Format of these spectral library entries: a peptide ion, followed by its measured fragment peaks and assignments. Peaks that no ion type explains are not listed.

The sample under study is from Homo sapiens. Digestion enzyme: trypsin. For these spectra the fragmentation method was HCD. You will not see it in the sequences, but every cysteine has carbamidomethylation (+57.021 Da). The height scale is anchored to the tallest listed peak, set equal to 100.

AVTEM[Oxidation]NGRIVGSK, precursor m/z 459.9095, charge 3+
129.102  8 y1-H2O
130.087  3 y1-NH3
143.118  86 a2
147.113  8 y1
171.113  24 b2
203.102  13 internal TE-CO
231.098  10 internal TE
234.145  5 y2
272.162  3 b3
291.166  13 y3
372.228  2 y4-H2O
453.910  7 p-H2O^3
489.263  14 y9^2
521.787  9 y10-CH4SO^2
553.784  22 y10^2
572.308  41 y11-CH4SO^2
595.299  12 y11-H2O^2
604.308  100 y11^2
653.840  7 y12^2
Match confidence: 0.99